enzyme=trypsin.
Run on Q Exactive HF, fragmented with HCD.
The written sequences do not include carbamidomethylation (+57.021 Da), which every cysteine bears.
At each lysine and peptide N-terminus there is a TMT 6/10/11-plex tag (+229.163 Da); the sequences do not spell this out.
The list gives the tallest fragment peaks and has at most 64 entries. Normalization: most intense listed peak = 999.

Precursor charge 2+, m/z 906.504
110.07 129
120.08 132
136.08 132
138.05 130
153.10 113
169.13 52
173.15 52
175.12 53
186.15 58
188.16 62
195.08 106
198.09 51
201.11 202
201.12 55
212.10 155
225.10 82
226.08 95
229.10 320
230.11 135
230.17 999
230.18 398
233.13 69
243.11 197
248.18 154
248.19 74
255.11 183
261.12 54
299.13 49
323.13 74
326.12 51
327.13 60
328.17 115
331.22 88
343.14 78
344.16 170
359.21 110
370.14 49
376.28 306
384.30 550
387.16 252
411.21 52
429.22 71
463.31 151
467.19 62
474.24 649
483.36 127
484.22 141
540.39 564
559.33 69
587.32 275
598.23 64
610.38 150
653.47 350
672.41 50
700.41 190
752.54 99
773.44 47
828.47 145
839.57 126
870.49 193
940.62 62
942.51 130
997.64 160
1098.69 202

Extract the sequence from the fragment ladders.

Precursor record: m/z 906.504 | charge 2+ | neutral mass 1810.993 Da.

y series from the C-terminal end, starting value H2O + H+ (19.018):
y1 376.28: +357.26 = K(+229.16)
y2 463.31: +87.03 = S
y3 610.38: +147.07 = F
y4 773.44: +163.06 = Y
y5 870.49: +97.05 = P
Last y ion to whole peptide (MH+): 941.51 = a gap, left open

Stepping through the b ions from the N-terminus, beginning from a proton (1.007):
b1 359.21: +358.20 = E with the terminal +229.16
b2 474.24: +115.03 = D
b3 587.32: +113.08 = L/I
b4 700.41: +113.09 = L/I
b5 828.47: +128.06 = Q
b6 942.51: +114.04 = N

The matched peptide reads EDLLQNPYFSK and has a calculated mass of 1810.987 Da. Caveat: nothing in these steps tells L from I.

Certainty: confident
Peaks accounted for:
376.28: y1+
463.31: y2+
610.38: y3+
773.44: y4+
870.49: y5+
359.21: b1+
474.24: b2+
587.32: b3+
700.41: b4+
828.47: b5+
942.51: b6+
331.22: a1+
559.33: a3+
672.41: a4+
120.08: imm(F)
136.08: imm(Y)
230.17: tag ion